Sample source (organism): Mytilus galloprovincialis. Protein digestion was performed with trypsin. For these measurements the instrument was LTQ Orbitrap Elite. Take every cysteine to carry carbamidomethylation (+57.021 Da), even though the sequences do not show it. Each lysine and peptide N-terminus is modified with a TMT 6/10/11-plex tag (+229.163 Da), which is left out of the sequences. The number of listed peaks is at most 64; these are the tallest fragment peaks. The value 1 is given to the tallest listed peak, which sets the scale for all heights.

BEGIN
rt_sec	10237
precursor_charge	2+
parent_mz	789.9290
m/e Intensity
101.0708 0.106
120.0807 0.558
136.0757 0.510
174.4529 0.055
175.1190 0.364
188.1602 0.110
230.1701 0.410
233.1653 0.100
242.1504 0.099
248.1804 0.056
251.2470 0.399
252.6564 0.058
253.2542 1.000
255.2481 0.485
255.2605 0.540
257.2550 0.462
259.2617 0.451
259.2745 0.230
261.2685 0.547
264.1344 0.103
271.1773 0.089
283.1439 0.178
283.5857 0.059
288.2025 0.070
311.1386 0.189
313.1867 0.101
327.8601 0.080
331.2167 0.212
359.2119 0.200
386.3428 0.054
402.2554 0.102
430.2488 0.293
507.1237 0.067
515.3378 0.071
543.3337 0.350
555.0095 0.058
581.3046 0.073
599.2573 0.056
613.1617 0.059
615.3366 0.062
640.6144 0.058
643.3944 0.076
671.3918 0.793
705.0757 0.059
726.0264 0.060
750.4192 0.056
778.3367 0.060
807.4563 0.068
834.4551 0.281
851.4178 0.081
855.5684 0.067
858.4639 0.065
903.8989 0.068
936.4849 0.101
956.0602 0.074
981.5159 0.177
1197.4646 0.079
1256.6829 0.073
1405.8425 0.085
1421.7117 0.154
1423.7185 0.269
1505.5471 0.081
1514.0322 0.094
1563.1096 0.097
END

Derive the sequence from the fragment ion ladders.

The precursor m/z of 789.9290 at charge 2+ translates to a neutral mass of 1577.843 Da.

Stepping through the b ions from the N-terminus, beginning from a proton (1.007):
b1 359.2119: +358.2046 = E with the terminal +229.16
b2 430.2488: +71.0369 = A
b3 543.3337: +113.0849 = L/I
b4 671.3918: +128.0581 = Q
b5 834.4551: +163.0633 = Y
b6 981.5159: +147.0608 = F
Subtract the last b ion from the whole peptide (MH+, less water): 579.32 = residues not identified by this step

What the steps support is EALQYF(579.32 Da); they leave the rest open. Any L could be I.

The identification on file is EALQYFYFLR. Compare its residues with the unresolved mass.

579.32: YFLR, 579.317 by calculation
Total: 1577.845 Da calculated, 1577.843 Da from the precursor.

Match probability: 99%
Peak identities:
immonium Q	101.0708
immonium F	120.0807
immonium Y	136.0757
y1	175.1190
cleaved tag	230.1701
y2-NH3	271.1773
y2	288.2025
internal ALQ	313.1867
a1	331.2167
b1	359.2119
a2	402.2554
b2	430.2488
a3	515.3378
b3	543.3337
y4-NH3	581.3046
a4	643.3944
b4	671.3918
b5	834.4551
b6	981.5159